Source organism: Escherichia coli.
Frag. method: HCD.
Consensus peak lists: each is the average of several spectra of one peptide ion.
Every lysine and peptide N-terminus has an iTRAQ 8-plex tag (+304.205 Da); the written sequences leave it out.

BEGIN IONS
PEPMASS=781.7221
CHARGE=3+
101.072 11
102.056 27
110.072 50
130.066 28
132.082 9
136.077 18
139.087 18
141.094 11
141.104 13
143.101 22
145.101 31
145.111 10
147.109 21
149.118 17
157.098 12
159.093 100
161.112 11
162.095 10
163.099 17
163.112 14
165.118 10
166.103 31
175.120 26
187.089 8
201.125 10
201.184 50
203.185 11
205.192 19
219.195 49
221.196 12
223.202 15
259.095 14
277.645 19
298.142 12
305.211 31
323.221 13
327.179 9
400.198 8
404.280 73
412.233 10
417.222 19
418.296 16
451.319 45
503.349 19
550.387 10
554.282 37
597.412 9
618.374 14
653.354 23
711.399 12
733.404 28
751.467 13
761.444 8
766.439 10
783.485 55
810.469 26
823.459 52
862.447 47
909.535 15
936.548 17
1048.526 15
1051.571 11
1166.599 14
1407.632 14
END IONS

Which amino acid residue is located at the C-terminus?
R, arginine.

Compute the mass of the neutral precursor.
The expression (m/z − 1.00728) × 3 evaluates to 2342.144 Da.

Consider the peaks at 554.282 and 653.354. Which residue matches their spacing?
The observed gap, 99.072, agrees with the residue mass of valine (V), 99.068.

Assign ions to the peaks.
175.120 is y1 +R, 417.222 is y3 +NQ, 554.282 is y4 +H, 277.645 is y4++, 653.354 is y5 +V, 327.179 is y5++, 766.439 is y6 +L, 823.459 is y7 +G, 412.233 is y7++, 936.548 is y8 +I, 1051.571 is y9 +D, 1166.599 is y10 +D, 404.280 is b1 +V, 503.349 is b2 +V, 618.374 is b3 +D, 733.404 is b4 +D, 862.447 is b5 +E, 1048.526 is b6 +W, 1407.632 is b9 +EDD, 400.198 is y3-NH3, 101.072 is imm. Q, 102.056 is imm. E, 110.072 is imm. H, 159.093 is imm. W, 305.211 is tag ion

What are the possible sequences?
VVDDEWEDDIGLVHNQR, firm, 99%

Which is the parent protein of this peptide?
Mlc titration factor A (mtfA, P76346), residues 98 to 114.

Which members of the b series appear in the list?
b1, b2, b3, b4, b5, b6 and b9.

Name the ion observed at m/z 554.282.
The peak at m/z 554.282 is assigned to y4, which represents the last 4 residues (HNQR), charge 1+.

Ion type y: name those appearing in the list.
y1, y3, y4, y5, y6, y7, y8, y9 and y10.